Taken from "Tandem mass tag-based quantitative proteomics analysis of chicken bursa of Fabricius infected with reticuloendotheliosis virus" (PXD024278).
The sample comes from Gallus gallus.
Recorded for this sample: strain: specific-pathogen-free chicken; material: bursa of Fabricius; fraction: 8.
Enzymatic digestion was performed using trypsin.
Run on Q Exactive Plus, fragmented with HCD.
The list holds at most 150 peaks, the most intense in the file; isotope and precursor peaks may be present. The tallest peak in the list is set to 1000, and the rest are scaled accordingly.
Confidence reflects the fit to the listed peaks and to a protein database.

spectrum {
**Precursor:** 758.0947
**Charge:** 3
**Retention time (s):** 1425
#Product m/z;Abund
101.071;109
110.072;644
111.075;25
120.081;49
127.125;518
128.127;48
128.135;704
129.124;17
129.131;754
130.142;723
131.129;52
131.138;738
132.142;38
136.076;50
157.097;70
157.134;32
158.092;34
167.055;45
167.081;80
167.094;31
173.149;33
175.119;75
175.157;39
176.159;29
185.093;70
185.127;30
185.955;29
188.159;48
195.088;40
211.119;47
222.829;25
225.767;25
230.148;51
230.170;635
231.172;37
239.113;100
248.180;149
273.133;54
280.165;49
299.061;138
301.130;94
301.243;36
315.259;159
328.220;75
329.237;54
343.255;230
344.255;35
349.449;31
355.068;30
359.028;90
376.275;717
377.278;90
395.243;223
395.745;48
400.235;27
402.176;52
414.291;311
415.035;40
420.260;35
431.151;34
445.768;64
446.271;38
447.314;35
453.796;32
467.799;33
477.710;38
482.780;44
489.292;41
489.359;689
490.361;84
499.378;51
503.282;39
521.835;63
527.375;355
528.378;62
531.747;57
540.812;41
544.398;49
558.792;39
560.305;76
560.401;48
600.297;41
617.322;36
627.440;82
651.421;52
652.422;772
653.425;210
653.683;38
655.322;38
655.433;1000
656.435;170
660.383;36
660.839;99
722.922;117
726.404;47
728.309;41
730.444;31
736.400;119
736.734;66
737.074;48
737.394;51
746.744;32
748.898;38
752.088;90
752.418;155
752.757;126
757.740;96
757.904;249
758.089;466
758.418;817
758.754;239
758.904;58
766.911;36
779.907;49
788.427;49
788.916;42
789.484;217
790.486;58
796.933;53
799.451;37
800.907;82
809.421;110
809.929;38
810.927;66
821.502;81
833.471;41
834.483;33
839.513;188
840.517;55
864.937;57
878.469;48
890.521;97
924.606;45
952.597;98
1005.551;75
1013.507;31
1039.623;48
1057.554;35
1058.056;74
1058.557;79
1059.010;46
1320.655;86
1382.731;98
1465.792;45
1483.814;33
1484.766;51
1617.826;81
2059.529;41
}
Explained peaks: y1 +K[TMT6plex] 376.275; y2 +I 489.359; y3 +Y 652.422; y4 +H 789.484; y4(2+) 395.243; y5 +T 890.521; y5(2+) 445.768; y6 +D 1005.551; y6(2+) 503.282; y7(2+) +N 560.305; y8(2+) +N 617.322; y9 +S 1320.655; y9(2+) 660.839; y12 +PSI 1617.826; y12(2+) 809.421; b1 +[TMT6plex]-I 343.255; b2 +A 414.291; b3 +L 527.375; b4 +Q 655.433; b6 +PS 839.513; b7 +I 952.597; b8 +S 1039.623; b11 +NND 1382.731; b12 +T 1483.814; b13(2+) +H 810.927; y12-NH3(2+) 800.907; y13-NH3(2+) 864.937; b6-H2O 821.502; b12-H2O 1465.792; a1 315.259; a3 499.378; a4 627.440; a7 924.606; precursor-H2O(3+) 752.088; precursor-NH3(3+) 752.418; precursor(3+) 758.089; int(PS-CO) 157.097; int(AL-CO) 157.134; int(PS-H2O) 167.081; int(PS) 185.093; int(AL) 185.127; int(TH-CO) 211.119; int(TH) 239.113; int(HY-CO) 273.133; int(HY) 301.130; int(THY) 402.176; int(SNND) 431.151; Imm-Q 101.071; Imm-H 110.072; Imm-Y 136.076; cleaved tag 230.170; reporter ion 127.125; reporter ion 128.127; reporter ion 128.135; reporter ion 129.124; reporter ion 129.131; reporter ion 130.142; reporter ion 131.138; Imm-H M+1 111.075; reporter ion M+1 132.142; cleaved tag M+1 231.172; b1 M+1 344.255; y1 M+1 377.278; y4(2+) M+1 395.745; y5(2+) M+1 446.271; y2 M+1 490.361; b3 M+1 528.378; y3 M+1 653.425; b4 M+1 656.435; precursor-NH3(3+) M+1 752.757; precursor(3+) M+1 758.418; precursor(3+) M+2 758.754; y4 M+1 790.486; y12(2+) M+1 809.929; b6 M+1 840.517
Match: [TMT6plex]-IALQPSISNNDTHYIK[TMT6plex], secure, 99%
Mods: a TMT 6/10/11-plex tag on the N-terminus and a TMT 6/10/11-plex tag on K16
Elemental formula: C96[13C]8H168N24[15N]2O30
Monoisotopic mass: 2271.2629 Da
Precursor error: -0.3 ppm
Share of listed intensity explained: 80%
Backbone bonds with an ion: 14 of 15
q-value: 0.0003
Taxon: Gallus gallus
Measured neutral mass: 2271.262 Da
Order taken from the database: P5-S6